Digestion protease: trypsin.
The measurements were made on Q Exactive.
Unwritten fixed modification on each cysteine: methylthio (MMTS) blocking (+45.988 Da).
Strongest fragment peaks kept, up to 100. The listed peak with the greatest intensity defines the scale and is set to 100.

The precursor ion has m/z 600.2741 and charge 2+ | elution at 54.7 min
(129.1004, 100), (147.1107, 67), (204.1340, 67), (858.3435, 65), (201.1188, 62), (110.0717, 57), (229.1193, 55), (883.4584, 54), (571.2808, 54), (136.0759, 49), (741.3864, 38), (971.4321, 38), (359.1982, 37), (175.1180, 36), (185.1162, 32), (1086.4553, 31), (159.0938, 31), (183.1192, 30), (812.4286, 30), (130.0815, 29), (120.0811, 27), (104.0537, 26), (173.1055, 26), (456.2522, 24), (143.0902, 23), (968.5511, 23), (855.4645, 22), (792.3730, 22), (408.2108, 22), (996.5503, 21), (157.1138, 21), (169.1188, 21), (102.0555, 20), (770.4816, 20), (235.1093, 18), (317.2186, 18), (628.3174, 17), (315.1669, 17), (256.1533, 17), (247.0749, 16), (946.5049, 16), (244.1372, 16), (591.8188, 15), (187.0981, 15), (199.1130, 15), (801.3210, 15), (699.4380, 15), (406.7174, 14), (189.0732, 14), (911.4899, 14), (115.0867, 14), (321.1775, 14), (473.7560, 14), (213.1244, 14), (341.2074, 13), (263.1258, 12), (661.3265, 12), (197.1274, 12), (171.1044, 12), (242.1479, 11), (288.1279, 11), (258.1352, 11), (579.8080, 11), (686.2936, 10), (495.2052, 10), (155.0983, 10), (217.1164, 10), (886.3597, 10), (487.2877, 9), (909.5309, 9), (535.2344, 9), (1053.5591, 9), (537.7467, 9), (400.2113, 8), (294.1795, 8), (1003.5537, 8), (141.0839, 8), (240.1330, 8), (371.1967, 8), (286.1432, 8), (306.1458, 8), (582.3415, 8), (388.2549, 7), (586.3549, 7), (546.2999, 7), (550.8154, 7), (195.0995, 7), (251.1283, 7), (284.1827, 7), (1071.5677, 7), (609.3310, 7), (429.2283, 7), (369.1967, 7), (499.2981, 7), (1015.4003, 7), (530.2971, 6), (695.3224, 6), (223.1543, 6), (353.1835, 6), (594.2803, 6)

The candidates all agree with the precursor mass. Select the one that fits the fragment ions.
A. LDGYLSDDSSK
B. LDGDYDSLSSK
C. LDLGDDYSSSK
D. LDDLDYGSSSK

The peptide is LDLGDDYSSSK (C). Matches among the b and y ions: 6 for A, 6 for B, 11 for C and 6 for D.

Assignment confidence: 99%
Peaks accounted for: y1 147.1107 | y3 321.1775 | y4 408.2108 | y5 571.2808 | y5²⁺ 286.1432 | y6 686.2936 | y7 801.3210 | y8 858.3435 | y9 971.4321 | y10 1086.4553 | b2 229.1193 | y2-NH3 217.1164 | Y immonium 136.0759